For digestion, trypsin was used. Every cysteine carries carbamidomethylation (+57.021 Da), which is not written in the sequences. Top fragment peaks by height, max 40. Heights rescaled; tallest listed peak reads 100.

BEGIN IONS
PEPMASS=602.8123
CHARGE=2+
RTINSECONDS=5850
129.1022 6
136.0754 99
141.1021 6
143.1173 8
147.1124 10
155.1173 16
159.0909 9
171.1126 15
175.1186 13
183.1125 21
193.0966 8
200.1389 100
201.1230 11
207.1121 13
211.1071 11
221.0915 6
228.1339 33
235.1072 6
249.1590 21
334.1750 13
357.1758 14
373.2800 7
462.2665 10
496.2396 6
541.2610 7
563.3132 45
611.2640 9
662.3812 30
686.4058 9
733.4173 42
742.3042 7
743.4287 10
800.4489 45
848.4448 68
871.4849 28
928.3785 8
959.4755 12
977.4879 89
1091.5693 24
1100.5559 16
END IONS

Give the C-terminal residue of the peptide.
Arginine, R.

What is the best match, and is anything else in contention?
NLEDAVTSLSR, 0.99

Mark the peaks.
a2: 200.1389
y9: 977.4879
y8: 848.4448
y5: 563.3132
y7: 733.4173
b2: 228.1339
y6: 662.3812
int(VT-H2O): 183.1125
int(AV): 171.1126
b3: 357.1758
y1: 175.1186
y9-H2O: 959.4755
b2-NH3: 211.1071
int(VT): 201.1230
y4: 462.2665
int(AV-CO): 143.1173

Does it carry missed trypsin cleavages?
None.

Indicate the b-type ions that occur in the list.
b2 and b3.